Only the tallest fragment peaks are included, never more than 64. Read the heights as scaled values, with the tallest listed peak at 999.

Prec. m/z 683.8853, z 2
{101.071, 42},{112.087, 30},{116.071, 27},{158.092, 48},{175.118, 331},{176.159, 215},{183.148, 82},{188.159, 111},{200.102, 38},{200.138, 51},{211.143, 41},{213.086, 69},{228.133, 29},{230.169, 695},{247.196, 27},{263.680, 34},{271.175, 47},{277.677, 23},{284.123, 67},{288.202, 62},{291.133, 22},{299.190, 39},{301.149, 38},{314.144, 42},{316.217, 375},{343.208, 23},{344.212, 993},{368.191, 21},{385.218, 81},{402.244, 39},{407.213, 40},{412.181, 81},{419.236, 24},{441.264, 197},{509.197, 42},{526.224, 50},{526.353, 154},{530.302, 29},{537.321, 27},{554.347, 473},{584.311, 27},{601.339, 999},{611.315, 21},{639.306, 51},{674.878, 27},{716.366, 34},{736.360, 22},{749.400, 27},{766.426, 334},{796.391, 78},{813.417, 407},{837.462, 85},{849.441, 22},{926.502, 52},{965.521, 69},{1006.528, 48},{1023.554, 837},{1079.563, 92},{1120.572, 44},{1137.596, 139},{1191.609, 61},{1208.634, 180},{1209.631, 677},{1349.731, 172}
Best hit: (tmt)-NPLPDAQNIR (0.99)
Molecular formula: C56[13C]4H100N17[15N]O18
Calculated mass: 1365.7568 Da
Error: -0.5 ppm
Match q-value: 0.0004
Source protein: Thypedin (NEMVEDRAFT_v1g238389, A7RHW3)
Protein's organism: Nematostella vectensis
Order taken from the database: none
Annotation: 601.339 (y5); 344.212 (b1); 1023.554 (y9); 230.169 (intact tag); 554.347 (b3); 813.417 (y7); 316.217 (a1); 766.426 (b5); 175.118 (y1); 441.264 (b2); 526.353 (a3); 1079.563 (b8); 837.462 (b6); 183.148 (internal PL-CO); 412.181 (internal PDAQ); 385.218 (y3-NH3); 796.391 (y7-NH3); 213.086 (internal PD); 965.521 (b7); 284.123 (internal PDA); 288.202 (y2); 926.502 (y8); 639.306 (internal PDAQNI); 200.138 (internal NI-CO); 526.224 (internal PDAQN); 158.092 (y1-NH3); 1006.528 (y9-NH3); 271.175 (y2-NH3); 101.071 (Q immonium); 314.144 (internal AQN); 211.143 (internal PL); 407.213 (y7++); 402.244 (y3); 200.102 (internal AQ); 716.366 (y6); 112.087 (R-NH3 immonium); 228.133 (internal NI); 530.302 (y4); 584.311 (y5-NH3); 674.878 (prec-H2O++); 537.321 (b3-NH3); 749.400 (b5-NH3)

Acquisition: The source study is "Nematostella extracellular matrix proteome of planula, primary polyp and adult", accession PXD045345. The sample comes from Nematostella vectensis. Experimental condition: material: decellularized mesoglea (extracellular matrix). Protease: trypsin. Mass spectrometer used: Q Exactive.